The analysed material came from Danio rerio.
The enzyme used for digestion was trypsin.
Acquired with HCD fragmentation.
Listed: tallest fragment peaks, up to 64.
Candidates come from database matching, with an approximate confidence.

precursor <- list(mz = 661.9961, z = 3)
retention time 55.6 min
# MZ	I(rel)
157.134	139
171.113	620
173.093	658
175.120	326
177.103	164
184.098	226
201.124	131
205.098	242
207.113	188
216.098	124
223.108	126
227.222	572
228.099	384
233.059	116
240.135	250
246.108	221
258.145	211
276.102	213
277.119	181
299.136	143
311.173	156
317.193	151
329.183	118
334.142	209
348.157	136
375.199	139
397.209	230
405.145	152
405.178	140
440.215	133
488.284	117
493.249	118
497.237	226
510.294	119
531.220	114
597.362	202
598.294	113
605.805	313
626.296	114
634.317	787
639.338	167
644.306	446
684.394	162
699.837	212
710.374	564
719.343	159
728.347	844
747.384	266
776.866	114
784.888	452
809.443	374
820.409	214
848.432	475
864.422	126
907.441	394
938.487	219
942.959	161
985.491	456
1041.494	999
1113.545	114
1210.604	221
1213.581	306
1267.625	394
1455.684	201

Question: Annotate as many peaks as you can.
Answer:
- 175.120: y1
- 375.199: y3
- 488.284: y4
- 747.384: y6
- 848.432: y7
- 985.491: y8
- 493.249: y8^2
- 1113.545: y9
- 1210.604: y10
- 605.805: y10^2
- 1267.625: y11
- 634.317: y11^2
- 699.837: y12^2
- 1455.684: y13
- 728.347: y13^2
- 784.888: y14^2
- 820.409: y15^2
- 907.441: y17^2
- 942.959: y18^2
- 171.113: b2
- 258.145: b3
- 719.343: y13-H2O^2
- 240.135: b3-H2O
- 228.099: int. ASS-H2O
- 246.108: int. ASS
- 329.183: int. SALG

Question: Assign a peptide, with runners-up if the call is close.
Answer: VASSALGMGPQHTMQIAER, probability 0.99

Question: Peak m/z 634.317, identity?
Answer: The peak at m/z 634.317 is y11^2: the last 11 residues (GPQHTMQIAER), charge 2+.

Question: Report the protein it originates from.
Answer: DNA topoisomerase 3-beta-1 (top3b, A0ACD6B6B7), residues 309 to 327.

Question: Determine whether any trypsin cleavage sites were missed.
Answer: It has none.